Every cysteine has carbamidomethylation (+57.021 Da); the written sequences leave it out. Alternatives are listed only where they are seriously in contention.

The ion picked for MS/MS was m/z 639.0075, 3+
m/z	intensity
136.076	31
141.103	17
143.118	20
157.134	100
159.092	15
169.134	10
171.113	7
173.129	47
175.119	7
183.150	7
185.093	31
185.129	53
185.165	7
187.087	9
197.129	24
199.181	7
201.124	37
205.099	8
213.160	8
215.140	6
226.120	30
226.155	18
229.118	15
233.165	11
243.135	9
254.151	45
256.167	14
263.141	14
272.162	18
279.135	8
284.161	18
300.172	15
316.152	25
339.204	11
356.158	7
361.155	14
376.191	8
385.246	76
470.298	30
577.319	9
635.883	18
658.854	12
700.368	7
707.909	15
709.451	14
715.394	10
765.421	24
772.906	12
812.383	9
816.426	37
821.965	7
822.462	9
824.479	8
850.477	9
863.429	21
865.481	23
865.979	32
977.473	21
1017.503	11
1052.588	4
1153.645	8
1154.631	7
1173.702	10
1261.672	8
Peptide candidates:
#1 (+42.01)-AAVSDLYTDLDGHLVRK (0.99)
Modified residues: acetylation on the N-terminus | Formula: C84H135N23O28 | Calculated mass: 1913.9847 Da | Precursor mass error: +8.3 ppm | Explained intensity: 19% | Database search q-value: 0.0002 | Protein match: JmjC domain-containing protein (NEMVEDRAFT_v1g231221, A7SZQ5) | Location: 2-18 | Organism: Nematostella vectensis | Neutral mass: 1914.001 Da
Marked peaks:
| m/z | ion |
|---|---|
| 709.45 | y6 |
| 824.48 | y7 |
| 1052.59 | y9 |
| 1153.65 | y10 |
| 577.32 | y10^2+ |
| 658.85 | y11^2+ |
| 715.39 | y12^2+ |
| 772.91 | y13^2+ |
| 816.43 | y14^2+ |
| 185.09 | b2 |
| 284.16 | b3 |
| 863.43 | b8 |
| 256.17 | a3 |
| 136.08 | imm Y |

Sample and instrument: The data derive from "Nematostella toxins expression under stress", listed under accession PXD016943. In terms of species, the sample is from Nematostella vectensis. Conditions of this sample: material: whole polyps (3 females pooled); strain: North Carolina population; treatment: control (20 °C, normal conditions). Digestion was done with trypsin. MS instrument: Q Exactive | fragmentation: HCD.